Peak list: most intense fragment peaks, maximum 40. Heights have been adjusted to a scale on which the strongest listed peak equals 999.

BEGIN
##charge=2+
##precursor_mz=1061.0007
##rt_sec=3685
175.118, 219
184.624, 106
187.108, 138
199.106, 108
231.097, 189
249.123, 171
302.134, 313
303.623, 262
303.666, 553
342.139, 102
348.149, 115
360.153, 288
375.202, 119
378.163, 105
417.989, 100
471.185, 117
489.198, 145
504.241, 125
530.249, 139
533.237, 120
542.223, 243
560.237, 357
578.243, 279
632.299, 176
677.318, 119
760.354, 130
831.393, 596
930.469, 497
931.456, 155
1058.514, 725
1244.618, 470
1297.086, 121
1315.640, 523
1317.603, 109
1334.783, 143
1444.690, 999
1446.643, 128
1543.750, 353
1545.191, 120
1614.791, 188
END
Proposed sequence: EFTEAVEAK(cm)QVAQQEAER (75%); something else (25%)
Neutral mass: 2119.987 Da
Peak annotations:
175.118	y1
231.097	internal TE
249.123	a2
302.134	internal TEA
360.153	b3-H2O
375.202	y3
378.163	b3
489.198	b4-H2O
504.241	y4
560.237	b5-H2O
578.243	b5
632.299	y5
677.318	b6
760.354	y6
831.393	y7
930.469	y8
1058.514	y9
1244.618	y10
1315.640	y11
1444.690	y12
1543.750	y13
1614.791	y14

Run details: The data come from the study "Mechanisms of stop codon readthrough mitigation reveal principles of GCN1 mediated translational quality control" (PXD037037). The study covers Caenorhabditis elegans and Homo sapiens. Enzyme: trypsin. Tandem mass spectra were obtained on Q Exactive HF by means of HCD fragmentation.